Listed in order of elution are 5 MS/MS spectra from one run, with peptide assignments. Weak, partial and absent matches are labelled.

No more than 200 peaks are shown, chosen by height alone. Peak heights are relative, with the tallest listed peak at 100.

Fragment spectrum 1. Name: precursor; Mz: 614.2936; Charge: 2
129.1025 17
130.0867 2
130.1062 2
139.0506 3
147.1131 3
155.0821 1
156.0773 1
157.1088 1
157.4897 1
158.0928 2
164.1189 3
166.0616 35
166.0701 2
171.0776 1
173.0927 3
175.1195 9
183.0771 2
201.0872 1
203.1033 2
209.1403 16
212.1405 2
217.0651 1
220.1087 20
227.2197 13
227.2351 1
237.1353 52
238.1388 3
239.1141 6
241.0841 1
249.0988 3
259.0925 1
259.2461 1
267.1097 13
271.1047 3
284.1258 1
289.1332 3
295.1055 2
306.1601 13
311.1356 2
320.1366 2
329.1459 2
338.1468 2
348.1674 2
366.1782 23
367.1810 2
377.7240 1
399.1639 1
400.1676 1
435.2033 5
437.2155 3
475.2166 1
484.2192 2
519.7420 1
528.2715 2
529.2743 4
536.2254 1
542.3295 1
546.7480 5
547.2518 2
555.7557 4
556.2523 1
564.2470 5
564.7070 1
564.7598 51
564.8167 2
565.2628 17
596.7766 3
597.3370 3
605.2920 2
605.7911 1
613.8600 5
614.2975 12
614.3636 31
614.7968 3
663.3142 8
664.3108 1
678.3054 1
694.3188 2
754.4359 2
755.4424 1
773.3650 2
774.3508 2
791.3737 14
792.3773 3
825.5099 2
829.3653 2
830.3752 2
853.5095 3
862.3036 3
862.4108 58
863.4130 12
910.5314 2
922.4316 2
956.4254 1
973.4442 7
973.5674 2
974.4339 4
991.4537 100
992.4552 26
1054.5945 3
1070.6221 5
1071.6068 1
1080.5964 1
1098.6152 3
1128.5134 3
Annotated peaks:
157.11	y1-H2O
158.09	y1-NH3
173.09	internal EA-CO
175.12	y1
183.08	internal EA-H2O
201.09	internal EA
209.14	a2
237.14	b2
238.14	b2 M+1
239.11	internal HE-CO
241.08	internal Q[+0.9840]E-H2O
249.10	internal HE-H2O
259.09	internal Q[+0.9840]E
267.11	internal HE
289.13	y2-NH3
306.16	y2
311.14	internal EAQ-H2O
320.14	internal HEA-H2O
329.15	internal EAQ
338.15	internal HEA
348.17	b3-H2O
366.18	b3
367.18	b3 M+1
435.20	y3
437.22	b4
555.76	y9-H2O++
556.25	y9-H2O++ M+1
564.25	y4
564.76	y9++
565.26	y9++ M+1
605.29	precursor-H2O++
605.79	precursor-H2O++ M+1
614.30	precursor++
614.80	precursor++ M+1
663.31	y5
773.37	y6-H2O
774.35	y6-NH3
791.37	y6
792.38	y6 M+1
862.41	y7
863.41	y7 M+1
922.43	b8
973.44	y8-H2O
974.43	y8-NH3
991.45	y8
992.46	y8 M+1
1128.51	y9
Peptide candidates:
#1 VHEAQVQ[+0.9840]EMR 0.99
Bond coverage: 9 of 9 | Taxon: Danio rerio | Precursor neutral mass: 1226.573 Da | Residues whose order the peaks leave open: none

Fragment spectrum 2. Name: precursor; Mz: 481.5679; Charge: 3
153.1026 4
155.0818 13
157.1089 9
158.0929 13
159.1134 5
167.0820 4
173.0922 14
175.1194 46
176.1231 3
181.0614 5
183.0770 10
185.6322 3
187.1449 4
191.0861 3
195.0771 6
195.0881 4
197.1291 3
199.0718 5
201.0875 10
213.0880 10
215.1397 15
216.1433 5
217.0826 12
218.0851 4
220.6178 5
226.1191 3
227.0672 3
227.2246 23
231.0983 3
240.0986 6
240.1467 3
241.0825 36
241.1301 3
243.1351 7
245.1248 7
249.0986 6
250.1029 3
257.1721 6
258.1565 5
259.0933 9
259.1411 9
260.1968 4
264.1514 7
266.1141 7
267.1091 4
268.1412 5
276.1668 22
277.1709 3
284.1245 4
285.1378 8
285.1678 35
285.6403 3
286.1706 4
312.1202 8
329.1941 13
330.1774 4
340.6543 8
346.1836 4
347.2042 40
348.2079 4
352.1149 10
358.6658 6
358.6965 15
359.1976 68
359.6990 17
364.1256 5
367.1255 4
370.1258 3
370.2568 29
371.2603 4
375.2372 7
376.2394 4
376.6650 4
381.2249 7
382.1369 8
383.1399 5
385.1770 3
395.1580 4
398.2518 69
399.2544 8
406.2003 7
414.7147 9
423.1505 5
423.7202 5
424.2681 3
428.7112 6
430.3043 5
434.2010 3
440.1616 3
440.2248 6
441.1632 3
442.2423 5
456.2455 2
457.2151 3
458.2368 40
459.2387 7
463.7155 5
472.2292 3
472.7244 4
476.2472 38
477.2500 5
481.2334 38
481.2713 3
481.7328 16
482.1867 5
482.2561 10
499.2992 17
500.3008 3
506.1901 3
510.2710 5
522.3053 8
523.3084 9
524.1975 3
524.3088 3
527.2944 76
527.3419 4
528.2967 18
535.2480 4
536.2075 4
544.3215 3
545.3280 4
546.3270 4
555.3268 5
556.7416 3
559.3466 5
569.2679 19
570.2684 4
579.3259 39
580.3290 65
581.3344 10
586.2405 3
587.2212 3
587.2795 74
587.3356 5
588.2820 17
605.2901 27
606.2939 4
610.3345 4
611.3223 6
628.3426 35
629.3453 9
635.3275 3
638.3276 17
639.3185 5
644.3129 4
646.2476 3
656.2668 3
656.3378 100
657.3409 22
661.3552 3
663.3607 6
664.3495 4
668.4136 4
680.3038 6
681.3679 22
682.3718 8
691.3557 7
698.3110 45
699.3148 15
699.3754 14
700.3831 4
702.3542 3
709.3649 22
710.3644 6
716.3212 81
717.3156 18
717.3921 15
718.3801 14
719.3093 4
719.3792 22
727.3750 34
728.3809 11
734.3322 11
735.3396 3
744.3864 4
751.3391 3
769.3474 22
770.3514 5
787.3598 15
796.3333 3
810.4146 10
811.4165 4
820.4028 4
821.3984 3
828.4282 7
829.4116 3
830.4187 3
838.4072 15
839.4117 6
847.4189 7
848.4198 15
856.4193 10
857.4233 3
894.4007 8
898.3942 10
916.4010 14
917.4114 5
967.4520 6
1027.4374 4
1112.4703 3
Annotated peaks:
155.08	internal AT-H2O
157.11	y1-H2O
158.09	y1-NH3
173.09	internal AT
175.12	y1
176.12	y1 M+1
183.08	internal EA-H2O
201.09	internal EA
213.09	internal EE[-18.0106]-CO
215.14	internal LE-CO
216.14	internal LE-CO M+1
231.10	internal EE-CO
241.08	internal EE[-18.0106]
243.14	internal LE
257.17	a2
258.16	y2-H2O
259.09	internal EE
259.14	y2-NH3
264.15	b4++
268.14	b2-NH3
276.17	y2
277.17	y2 M+1
285.14	y5-H2O++
285.17	b2
285.64	y5-H2O++ M+1
286.17	b2 M+1
312.12	internal AEE[-18.0106]
329.19	y3-H2O
330.18	y3-NH3
347.20	y3
348.21	y3 M+1
352.11	internal EE[-18.0106]E-H2O
358.67	y6++
370.13	internal EE[-18.0106]E
370.26	a3
371.26	a3 M+1
381.22	b3-NH3
385.18	y7-H2O++
398.25	b3
399.25	b3 M+1
428.71	b7++
441.16	internal EAEE[-18.0106]
458.24	y4-H2O
459.24	y4-H2O M+1
476.25	y4
477.25	y4 M+1
499.30	a4
500.30	a4 M+1
510.27	b4-NH3
527.29	b4
528.30	b4 M+1
569.27	y5-H2O
570.27	y5-H2O M+1
587.28	y5
588.28	y5 M+1
628.34	a5
629.35	a5 M+1
638.33	b5-H2O
656.34	b5
657.34	b5 M+1
698.31	y6-H2O
699.31	y6-H2O M+1
699.38	a6
700.38	a6 M+1
709.36	b6-H2O
710.36	b6-H2O M+1
716.32	y6
727.38	b6
728.38	b6 M+1
769.35	y7-H2O
770.35	y7-H2O M+1
787.36	y7
828.43	a7
838.41	b7-H2O
839.41	b7-H2O M+1
856.42	b7
857.42	b7 M+1
898.39	y8-H2O
916.40	y8
917.41	y8 M+1
967.45	b8
1027.44	y9-H2O
Peptide candidates:
#1 RQLEEAEE[-18.0106]EATR 0.70
#2 RQLEEAEEE[-18.0106]ATR 0.15
#3 RQLEEAE[-18.0106]EEATR 0.05
Localization is not certain.
Taxon: Danio rerio | Precursor neutral mass: 1441.682 Da

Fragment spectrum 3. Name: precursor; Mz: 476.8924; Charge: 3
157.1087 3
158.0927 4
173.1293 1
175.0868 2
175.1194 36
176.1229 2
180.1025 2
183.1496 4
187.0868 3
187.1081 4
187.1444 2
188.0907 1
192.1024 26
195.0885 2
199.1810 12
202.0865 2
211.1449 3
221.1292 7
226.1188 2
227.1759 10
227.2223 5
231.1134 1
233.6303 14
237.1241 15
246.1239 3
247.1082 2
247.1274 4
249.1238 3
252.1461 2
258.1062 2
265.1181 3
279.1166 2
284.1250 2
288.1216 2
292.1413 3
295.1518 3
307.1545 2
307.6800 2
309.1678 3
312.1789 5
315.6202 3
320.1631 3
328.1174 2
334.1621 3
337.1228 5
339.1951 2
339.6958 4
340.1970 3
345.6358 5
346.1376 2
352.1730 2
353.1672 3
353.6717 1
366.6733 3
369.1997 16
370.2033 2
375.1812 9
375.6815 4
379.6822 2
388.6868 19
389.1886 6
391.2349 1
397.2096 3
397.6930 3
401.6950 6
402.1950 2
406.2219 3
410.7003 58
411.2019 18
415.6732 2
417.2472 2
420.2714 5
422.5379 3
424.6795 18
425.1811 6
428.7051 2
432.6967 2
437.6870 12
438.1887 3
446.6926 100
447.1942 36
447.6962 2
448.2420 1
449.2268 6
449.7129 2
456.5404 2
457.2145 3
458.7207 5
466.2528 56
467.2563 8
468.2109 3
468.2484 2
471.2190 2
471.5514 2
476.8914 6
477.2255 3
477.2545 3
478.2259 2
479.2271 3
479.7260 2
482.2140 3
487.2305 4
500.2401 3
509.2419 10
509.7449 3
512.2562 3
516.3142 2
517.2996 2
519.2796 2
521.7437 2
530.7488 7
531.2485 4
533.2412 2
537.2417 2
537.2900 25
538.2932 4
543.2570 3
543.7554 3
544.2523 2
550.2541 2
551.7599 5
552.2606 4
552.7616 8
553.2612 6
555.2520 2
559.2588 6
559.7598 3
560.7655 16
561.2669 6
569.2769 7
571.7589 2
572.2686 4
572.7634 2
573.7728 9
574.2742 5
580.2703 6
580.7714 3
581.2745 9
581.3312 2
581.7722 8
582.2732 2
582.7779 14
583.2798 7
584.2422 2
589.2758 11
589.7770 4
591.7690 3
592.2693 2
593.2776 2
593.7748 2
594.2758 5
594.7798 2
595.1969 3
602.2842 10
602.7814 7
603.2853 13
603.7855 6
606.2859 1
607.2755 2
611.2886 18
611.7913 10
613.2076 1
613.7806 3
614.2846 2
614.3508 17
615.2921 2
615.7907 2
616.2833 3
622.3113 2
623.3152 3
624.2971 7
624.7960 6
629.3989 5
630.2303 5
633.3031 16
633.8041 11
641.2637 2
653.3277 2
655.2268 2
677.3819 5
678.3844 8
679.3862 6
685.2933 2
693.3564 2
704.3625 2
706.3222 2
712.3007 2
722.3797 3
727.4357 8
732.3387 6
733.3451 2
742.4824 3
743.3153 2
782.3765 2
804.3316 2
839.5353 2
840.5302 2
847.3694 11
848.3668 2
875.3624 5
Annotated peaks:
157.11	y1-H2O
158.09	y1-NH3
175.12	y1
176.12	y1 M+1
226.12	internal APG
233.63	y4++
237.12	a2
247.11	b2-H2O
265.12	b2
292.14	internal PGH
295.15	y2-NH3
312.18	y2
337.12	y6-NH3++
345.64	y6++
346.14	y6++ M+1
352.17	y3-NH3
369.20	y3
370.20	y3 M+1
422.54	y11+++
448.24	y4-H2O
449.23	y4-NH3
449.71	y8-H2O++
458.72	y8++
466.25	y4
467.26	y4 M+1
471.22	precursor-NH3+++
471.55	precursor-NH3+++ M+1
476.89	precursor+++
477.23	precursor+++ M+1
500.24	y9-H2O++
509.24	y9++
509.74	y9++ M+1
537.29	y5
538.29	y5 M+1
573.77	y10-H2O++
574.27	y10-H2O++ M+1
582.78	y10++
583.28	y10++ M+1
624.30	y11-H2O++
624.80	y11-H2O++ M+1
633.30	y11++
633.80	y11++ M+1
Peptide candidates:
#1 YTFTIIDAPGHR + a calcium ion in place of two protons (+37.947 Da) (site open) 0.90
Taxon: Danio rerio | Precursor neutral mass: 1427.655 Da

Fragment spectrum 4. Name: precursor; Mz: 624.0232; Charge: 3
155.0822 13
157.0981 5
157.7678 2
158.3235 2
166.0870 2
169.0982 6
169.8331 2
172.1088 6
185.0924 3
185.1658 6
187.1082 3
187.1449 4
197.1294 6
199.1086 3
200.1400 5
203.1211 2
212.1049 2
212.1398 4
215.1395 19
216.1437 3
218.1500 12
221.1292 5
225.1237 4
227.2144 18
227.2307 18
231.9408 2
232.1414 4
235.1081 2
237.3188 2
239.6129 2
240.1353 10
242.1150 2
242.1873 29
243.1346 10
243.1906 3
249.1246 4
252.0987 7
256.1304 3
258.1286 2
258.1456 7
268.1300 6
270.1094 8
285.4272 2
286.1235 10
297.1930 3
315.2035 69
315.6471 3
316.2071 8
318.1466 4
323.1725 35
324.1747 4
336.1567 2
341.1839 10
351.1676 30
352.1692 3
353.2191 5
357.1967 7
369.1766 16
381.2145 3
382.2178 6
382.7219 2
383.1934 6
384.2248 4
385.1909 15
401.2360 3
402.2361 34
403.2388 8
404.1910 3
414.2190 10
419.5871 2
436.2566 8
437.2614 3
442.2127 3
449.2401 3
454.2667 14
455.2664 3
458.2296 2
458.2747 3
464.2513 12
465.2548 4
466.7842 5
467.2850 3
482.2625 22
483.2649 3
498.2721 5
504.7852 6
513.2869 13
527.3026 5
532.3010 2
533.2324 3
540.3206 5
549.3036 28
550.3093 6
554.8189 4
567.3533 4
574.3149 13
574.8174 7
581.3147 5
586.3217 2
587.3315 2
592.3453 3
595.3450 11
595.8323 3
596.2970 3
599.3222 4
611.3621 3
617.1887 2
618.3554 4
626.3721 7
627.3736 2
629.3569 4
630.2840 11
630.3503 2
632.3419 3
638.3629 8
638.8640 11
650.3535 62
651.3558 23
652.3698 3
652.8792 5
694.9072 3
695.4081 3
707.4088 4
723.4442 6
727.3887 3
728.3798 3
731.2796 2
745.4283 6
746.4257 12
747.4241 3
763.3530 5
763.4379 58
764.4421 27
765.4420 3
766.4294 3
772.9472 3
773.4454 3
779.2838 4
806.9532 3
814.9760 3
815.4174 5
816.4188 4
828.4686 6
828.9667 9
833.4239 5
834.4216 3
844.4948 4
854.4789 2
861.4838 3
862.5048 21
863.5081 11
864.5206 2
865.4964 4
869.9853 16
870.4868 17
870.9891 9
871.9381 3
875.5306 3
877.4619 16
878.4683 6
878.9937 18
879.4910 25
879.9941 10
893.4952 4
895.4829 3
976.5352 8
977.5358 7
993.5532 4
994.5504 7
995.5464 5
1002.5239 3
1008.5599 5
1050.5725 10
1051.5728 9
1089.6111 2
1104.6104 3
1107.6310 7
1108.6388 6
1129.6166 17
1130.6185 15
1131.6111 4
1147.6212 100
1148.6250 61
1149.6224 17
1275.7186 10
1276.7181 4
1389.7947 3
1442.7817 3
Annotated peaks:
155.08	internal PG
157.10	internal GV
169.10	internal PA
185.09	internal SP
200.14	y2-H2O
215.14	a2
216.14	a2 M+1
218.15	y2
221.13	internal TF-CO
225.12	b2-H2O
235.11	internal FS
240.14	internal T[-18.0106]GV
242.19	internal LK
243.13	b2
243.19	internal LK M+1
249.12	internal TF
252.10	internal ET[-18.0106]G-H2O
256.13	internal SPA
270.11	internal ET[-18.0106]G
286.12	internal PGM
297.19	y3-H2O
315.20	y3
316.21	y3 M+1
318.15	internal TFS-H2O
336.16	internal TFS
353.22	b7-H2O++
369.18	internal ET[-18.0106]GV
382.22	y7++
382.72	y7++ M+1
383.19	b4
384.22	y4-H2O
385.19	internal PGMV
402.24	y4
403.24	y4 M+1
414.22	internal KPGM
449.24	internal LTFS
454.27	a5
455.27	a5 M+1
464.25	b5-H2O
465.25	b5-H2O M+1
482.26	b5
483.26	b5 M+1
504.79	b10++
549.30	y5
550.31	y5 M+1
567.35	a6
574.31	y11++
574.82	y11++ M+1
595.35	b6
599.32	internal PGMVLT
618.36	precursor-NH3+++
629.36	y12-H2O++
632.34	y6-H2O
638.36	y12++
638.86	y12++ M+1
650.35	y6
651.36	y6 M+1
694.91	y13++
695.41	y13++ M+1
723.44	b7
745.43	y7-H2O
763.44	y7
764.44	y7 M+1
765.44	y7 M+2
772.95	y15++
773.45	y15++ M+1
844.49	y8-H2O
862.50	y8
863.51	y8 M+1
869.99	y17-H2O++
870.49	y17-H2O++ M+1
870.99	y17-H2O++ M+2
878.99	y17++
879.49	y17++ M+1
879.99	y17++ M+2
993.55	y9
1008.56	b10
1050.57	y10
1051.57	y10 M+1
1089.61	b11-H2O
1107.63	b11
1108.64	b11 M+1
1129.62	y11-H2O
1130.62	y11-H2O M+1
1147.62	y11
1148.63	y11 M+1
1149.62	y11 M+2
1275.72	y12
1276.72	y12 M+1
Peptide candidates:
#1 IET[-18.0106]GVLKPGMVLTFSPAK 0.70
#2 IE[-18.0106]TGVLKPGMVLTFSPAK 0.20
#3 something unlisted 0.10
Localization is not certain.
Taxon: Danio rerio | Precursor neutral mass: 1869.048 Da

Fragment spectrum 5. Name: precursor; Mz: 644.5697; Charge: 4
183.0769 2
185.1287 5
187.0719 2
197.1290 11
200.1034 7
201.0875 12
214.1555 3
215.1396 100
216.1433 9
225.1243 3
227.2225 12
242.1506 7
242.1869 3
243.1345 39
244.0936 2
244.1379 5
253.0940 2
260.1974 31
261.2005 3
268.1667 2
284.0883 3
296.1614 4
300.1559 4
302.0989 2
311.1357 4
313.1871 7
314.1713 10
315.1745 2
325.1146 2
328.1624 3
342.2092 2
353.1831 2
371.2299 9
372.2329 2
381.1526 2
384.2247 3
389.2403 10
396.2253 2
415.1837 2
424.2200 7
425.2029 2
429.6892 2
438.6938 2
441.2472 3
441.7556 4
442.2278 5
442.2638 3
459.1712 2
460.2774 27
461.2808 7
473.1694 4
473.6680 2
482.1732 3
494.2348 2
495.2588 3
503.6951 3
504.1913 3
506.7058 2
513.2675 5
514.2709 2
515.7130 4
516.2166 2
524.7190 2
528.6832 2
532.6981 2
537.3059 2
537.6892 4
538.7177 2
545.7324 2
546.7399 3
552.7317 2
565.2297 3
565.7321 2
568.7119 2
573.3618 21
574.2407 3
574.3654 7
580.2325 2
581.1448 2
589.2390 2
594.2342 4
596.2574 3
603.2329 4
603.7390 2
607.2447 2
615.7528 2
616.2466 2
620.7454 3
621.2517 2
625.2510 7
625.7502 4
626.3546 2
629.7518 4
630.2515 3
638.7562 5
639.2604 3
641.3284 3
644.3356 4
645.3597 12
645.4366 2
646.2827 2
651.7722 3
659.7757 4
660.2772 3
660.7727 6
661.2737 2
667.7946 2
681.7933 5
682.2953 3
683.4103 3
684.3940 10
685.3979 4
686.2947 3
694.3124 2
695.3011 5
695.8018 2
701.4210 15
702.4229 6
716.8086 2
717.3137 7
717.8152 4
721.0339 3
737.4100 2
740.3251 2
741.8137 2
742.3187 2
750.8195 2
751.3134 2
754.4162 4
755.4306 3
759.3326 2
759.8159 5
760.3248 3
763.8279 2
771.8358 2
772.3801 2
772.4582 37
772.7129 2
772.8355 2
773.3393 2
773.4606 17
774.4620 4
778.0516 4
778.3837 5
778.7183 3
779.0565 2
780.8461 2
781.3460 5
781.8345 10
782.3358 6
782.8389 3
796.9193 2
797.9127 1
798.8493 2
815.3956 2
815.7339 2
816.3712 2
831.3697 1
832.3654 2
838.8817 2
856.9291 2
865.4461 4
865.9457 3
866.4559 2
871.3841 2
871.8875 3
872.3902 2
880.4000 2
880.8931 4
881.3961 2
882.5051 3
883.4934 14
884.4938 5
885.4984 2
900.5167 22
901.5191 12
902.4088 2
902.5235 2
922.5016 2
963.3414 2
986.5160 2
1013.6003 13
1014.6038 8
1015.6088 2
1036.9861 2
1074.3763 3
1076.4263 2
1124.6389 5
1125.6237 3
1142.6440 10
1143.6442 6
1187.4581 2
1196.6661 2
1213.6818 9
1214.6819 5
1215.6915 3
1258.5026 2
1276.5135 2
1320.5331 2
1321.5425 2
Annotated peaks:
183.08	internal AE-H2O
185.13	internal IA
187.07	internal EG
200.10	internal QA
201.09	internal AE
214.16	internal QI-CO
215.14	a2
216.14	a2 M+1
225.12	b2-H2O
242.15	internal QI
242.19	y2-H2O
243.13	b2
244.09	internal DQ
244.14	b2 M+1
253.09	internal HD
260.20	y2
261.20	y2 M+1
284.09	internal EGD-H2O
296.16	internal IAE-H2O
300.16	b3
302.10	internal EGD
313.19	internal QIA
314.17	internal IAE
315.17	internal IAE M+1
328.16	internal QAQ
342.21	y6-H2O++
371.23	y3-H2O
372.23	y3-H2O M+1
381.15	internal HDQ
384.22	internal AQIA
389.24	y3
415.18	b4
441.25	internal LQAQ
441.76	y8-H2O++
442.23	internal QIAE
442.26	y4-H2O
460.28	y4
461.28	y4 M+1
494.23	internal LHDQ
573.36	y5
574.37	y5 M+1
616.25	b11-H2O++
625.25	b11++
625.75	b11++ M+1
681.79	b12++
682.30	b12++ M+1
683.41	y6-H2O
684.39	y6-NH3
685.40	y6-NH3 M+1
701.42	y6
702.42	y6 M+1
717.31	b13++
717.82	b13++ M+1
721.03	y19+++
755.43	y7-NH3
772.46	y7
781.83	b14++
782.34	b14++ M+1
782.84	b14++ M+2
882.51	y8-H2O
883.49	y8-NH3
884.49	y8-NH3 M+1
885.50	y8-NH3 M+2
900.52	y8
901.52	y8 M+1
902.41	b16++
902.52	y8 M+2
1013.60	y9
1014.60	y9 M+1
1015.61	y9 M+2
1124.64	y10-H2O
1125.62	y10-NH3
1142.64	y10
1143.64	y10 M+1
1213.68	y11
1214.68	y11 M+1
1215.69	y11 M+2
Peptide candidates:
#1 LEGDSTELHDQIAELQAQIAELK, carrying an aluminium ion in place of three protons (+23.958 Da) at an undetermined site 0.90
Taxon: Danio rerio | Precursor neutral mass: 2574.250 Da

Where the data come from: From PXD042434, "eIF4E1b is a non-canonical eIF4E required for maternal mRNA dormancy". The biological source of the sample is Danio rerio. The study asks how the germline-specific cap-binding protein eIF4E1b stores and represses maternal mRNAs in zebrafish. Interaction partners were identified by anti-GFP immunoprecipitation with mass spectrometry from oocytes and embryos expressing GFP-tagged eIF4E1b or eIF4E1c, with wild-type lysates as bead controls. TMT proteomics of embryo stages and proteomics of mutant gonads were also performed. The digesting enzyme was trypsin. Which fragmentation method? HCD.